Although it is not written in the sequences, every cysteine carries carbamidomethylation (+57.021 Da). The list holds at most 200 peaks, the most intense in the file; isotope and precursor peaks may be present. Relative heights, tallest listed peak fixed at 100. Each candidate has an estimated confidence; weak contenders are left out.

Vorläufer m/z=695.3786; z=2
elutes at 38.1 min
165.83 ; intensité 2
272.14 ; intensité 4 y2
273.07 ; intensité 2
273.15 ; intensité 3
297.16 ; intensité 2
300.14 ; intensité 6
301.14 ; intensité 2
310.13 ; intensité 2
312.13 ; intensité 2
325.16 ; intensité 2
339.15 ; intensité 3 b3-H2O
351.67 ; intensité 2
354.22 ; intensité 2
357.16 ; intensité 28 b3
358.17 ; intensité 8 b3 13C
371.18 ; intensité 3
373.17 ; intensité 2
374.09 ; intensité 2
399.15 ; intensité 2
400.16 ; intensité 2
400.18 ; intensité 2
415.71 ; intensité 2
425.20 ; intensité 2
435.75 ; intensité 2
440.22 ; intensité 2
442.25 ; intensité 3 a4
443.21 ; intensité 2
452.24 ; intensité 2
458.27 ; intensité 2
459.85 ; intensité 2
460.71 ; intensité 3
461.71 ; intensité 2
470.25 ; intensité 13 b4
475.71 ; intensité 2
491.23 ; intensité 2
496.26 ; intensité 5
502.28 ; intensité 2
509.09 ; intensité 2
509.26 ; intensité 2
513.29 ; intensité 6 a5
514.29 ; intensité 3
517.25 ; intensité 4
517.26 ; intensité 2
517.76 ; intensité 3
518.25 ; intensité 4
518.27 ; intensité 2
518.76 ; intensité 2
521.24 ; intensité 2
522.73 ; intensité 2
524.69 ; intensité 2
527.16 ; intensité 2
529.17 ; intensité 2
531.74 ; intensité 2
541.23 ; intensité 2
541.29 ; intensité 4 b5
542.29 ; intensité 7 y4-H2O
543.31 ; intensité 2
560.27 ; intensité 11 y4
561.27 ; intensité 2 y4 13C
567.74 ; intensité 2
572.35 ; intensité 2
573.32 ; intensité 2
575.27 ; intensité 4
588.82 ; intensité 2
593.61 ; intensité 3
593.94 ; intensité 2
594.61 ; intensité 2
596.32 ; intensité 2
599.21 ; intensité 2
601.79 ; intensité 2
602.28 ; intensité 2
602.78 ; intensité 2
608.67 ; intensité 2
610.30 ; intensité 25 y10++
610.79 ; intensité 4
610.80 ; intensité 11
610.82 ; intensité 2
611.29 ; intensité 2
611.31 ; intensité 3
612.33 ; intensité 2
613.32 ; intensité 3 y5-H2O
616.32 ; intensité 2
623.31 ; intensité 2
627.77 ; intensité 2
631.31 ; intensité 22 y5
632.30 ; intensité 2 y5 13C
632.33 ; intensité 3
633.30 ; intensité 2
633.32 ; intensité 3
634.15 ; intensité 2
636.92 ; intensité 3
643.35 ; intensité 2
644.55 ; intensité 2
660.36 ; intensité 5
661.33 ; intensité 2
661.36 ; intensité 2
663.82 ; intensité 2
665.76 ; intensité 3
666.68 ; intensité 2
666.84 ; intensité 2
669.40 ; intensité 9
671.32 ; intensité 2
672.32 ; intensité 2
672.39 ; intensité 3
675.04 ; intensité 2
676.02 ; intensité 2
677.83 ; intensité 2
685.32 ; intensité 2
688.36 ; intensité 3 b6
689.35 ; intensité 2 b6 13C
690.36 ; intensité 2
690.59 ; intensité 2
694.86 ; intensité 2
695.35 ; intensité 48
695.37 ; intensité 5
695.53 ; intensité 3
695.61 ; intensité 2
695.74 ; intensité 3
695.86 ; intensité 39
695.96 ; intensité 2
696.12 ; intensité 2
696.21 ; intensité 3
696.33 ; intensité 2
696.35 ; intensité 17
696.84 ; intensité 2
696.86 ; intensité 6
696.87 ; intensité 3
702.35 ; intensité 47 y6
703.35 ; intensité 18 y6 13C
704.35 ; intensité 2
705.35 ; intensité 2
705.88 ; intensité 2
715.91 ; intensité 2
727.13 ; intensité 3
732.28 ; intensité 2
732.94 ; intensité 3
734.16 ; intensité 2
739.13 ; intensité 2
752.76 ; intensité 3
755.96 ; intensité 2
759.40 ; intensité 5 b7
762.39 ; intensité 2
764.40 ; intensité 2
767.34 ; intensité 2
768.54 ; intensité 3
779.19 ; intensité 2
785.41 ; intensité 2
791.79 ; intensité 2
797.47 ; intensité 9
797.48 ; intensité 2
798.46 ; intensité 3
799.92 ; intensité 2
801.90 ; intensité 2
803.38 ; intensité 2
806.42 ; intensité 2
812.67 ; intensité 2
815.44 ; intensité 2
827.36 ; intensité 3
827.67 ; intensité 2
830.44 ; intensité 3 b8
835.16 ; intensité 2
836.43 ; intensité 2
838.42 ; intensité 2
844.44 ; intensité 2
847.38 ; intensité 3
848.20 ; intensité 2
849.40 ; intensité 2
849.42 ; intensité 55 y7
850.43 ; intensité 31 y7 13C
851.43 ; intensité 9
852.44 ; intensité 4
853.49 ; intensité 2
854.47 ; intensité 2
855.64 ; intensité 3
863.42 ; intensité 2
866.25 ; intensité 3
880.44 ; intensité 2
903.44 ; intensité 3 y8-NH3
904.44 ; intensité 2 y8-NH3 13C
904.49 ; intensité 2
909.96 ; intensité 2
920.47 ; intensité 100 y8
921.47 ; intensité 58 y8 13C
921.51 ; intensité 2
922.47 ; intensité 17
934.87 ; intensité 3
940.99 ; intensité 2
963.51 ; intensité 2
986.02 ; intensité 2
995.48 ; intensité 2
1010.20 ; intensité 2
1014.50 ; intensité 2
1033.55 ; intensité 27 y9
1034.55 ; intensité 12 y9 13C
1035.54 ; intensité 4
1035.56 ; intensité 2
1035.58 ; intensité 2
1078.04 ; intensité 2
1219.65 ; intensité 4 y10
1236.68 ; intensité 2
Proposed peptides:
1. GIWIAFAACKPR - 99%
Modified residues: only the fixed ones
Share of listed intensity explained: 49%
Bond coverage: 8 of 11
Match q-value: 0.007
Protein match: Polypyrimidine tract-binding protein 1/2 (PTBP-A, A0AA51UAN1)
Observed mass: 1388.743 Da

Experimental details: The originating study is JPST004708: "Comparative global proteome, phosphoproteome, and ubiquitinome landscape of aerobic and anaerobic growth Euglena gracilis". The material is from Euglena gracilis. Sample details: strain: NIES-48; material: cells; treatment: anaerobic (sealed, dark, no shaking, 2 days); medium: nitrogen-free modified Cramer-Myers medium pH 3.5; extract: K-epsilon-GG ubiquitin remnant peptide enrichment; method: timsTOF HT, 60 min gradient, DDA. The protease here was trypsin. Expect fragment mass errors of up to 0.5 m/z.